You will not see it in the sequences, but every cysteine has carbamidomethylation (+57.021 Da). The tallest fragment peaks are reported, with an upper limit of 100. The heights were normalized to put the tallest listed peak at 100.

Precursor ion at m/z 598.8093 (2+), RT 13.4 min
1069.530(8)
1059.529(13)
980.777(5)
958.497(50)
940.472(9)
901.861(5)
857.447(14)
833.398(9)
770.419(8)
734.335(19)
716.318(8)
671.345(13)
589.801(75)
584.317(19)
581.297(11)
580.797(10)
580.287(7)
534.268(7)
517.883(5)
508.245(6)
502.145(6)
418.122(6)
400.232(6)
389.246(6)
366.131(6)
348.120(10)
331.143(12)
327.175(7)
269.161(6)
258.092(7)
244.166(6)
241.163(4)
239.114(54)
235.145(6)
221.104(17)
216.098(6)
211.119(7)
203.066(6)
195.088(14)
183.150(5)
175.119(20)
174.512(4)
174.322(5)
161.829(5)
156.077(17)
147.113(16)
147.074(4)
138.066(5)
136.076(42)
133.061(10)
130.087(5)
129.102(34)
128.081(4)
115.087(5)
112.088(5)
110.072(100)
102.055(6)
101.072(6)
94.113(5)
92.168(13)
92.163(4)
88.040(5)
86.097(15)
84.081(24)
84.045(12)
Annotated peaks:
110.072,immonium H
589.801,p-H2O 2+
239.114,b2
958.497,y10
175.119,y1
584.317,y6
221.104,b2-H2O
857.447,y9
671.345,y7
1059.529,y11
940.472,y10-H2O
770.419,y8
211.119,a2
327.175,y7-H2O 2+
508.245,b5-H2O
400.232,y4
112.088,immonium R-NH3
Putative peptide: HTTSVSPSPAGR
P(correct): 99%
Elemental formula: C49H81N17O18; Monoisotopic mass: 1195.5945 Da; Explained intensity: 49%; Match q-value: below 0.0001; Protein match: Dedicator of cytokinesis protein 4 (Dock4, P59764); Residues: 1812-1823; Protein's organism: Mus musculus

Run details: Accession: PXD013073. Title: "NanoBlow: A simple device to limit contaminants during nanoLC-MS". Species: Mus musculus. The sample: material: brain tryptic digest; dose: 100 ng peptide injected. Enzymatic digestion was performed using trypsin. Instrument: Q Exactive; fragmentation: HCD.